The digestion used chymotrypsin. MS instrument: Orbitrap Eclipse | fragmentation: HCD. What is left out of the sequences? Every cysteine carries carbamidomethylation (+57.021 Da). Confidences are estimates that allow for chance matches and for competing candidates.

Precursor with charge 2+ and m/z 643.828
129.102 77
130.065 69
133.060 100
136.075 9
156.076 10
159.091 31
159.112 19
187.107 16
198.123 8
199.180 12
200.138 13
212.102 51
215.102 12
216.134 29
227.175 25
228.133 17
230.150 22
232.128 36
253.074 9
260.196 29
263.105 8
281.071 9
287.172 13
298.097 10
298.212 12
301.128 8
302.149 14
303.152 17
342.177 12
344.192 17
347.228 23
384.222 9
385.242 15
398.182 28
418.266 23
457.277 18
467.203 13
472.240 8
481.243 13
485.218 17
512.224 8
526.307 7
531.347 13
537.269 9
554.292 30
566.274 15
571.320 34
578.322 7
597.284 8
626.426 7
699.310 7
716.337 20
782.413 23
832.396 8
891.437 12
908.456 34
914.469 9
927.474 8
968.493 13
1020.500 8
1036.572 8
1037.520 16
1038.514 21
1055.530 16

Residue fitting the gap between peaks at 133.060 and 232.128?
A residue mass of 99.068, that of valine (V), matches the observed gap of 99.068.

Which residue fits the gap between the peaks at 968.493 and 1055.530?
Subtraction gives 87.037, which matches the residue mass of serine (S) (87.032).

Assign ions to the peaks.
y1: 133.06
y2: 232.13
y6: 716.34
b2: 230.15
b3: 344.19
b4: 457.28
b5: 571.32
b7: 782.41
b8: 968.49
b9: 1055.53
y2-17: 215.10
y6-17: 699.31
b5-17: 554.29
b9-18: 1037.52
NIN internal: 342.18
PNW internal: 398.18
NPNW internal: 512.22
imm W: 159.09

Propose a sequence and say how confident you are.
TKNINPNWSVN (prob. 0.99)

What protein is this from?
Serine/threonine-protein kinase DCLK2 (DCLK2, Q8N568), residues 158 to 168.

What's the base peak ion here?
m/z 133.060 = y1; the last residue (N), charge 1+.

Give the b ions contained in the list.
b2, b3, b4, b5, b7, b8 and b9.